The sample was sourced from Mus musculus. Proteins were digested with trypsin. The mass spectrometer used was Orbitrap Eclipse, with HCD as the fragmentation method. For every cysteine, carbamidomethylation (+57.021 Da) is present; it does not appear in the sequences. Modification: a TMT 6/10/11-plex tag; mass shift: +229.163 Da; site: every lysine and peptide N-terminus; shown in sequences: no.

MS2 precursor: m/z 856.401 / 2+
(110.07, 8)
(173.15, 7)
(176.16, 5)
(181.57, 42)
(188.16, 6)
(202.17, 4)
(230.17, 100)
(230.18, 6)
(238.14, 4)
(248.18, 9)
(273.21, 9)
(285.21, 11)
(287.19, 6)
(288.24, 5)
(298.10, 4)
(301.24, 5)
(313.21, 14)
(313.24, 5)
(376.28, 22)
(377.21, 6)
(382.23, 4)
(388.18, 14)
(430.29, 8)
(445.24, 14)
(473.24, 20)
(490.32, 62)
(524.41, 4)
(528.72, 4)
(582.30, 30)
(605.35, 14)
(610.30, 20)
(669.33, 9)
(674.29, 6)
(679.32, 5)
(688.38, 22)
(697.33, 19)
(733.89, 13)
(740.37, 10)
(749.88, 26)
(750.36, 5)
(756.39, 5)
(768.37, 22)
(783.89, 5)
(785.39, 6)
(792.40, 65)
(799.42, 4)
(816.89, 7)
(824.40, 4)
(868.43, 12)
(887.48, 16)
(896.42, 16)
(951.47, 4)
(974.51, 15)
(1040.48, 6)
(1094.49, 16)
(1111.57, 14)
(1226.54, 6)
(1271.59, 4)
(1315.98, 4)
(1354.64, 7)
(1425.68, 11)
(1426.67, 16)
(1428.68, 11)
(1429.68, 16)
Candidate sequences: {"M[Oxidation]CHSAQM[Oxidation]DNK": "90%"}
PTMs: oxidation on M1 and oxidation on M7; Intensity explained: 44%; Bond coverage: 6 of 9; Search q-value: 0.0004; Source protein: Nuclear receptor coactivator 7 (Ncoa7, Q6DFV7); Residues: 616-625; Residues the ladder does not order: C2-H3, A5-M7
Annotation:
| m/z | ion |
|---|---|
| 110.07 | imm(H) |
| 230.17 | cleaved tag |
| 376.28 | y1 |
| 377.21 | b1 |
| 473.24 | b2-CH4SO |
| 490.32 | y2 |
| 605.35 | y3 |
| 610.30 | b3-CH4SO |
| 674.29 | b3 |
| 688.38 | y4-CH4SO |
| 697.33 | b4-CH4SO |
| 768.37 | b5-CH4SO |
| 824.40 | precursor-CH4SO^2+ |
| 887.48 | y6-CH4SO |
| 896.42 | b6-CH4SO |
| 951.47 | y6 |
| 974.51 | y7-CH4SO |
| 1111.57 | y8-CH4SO |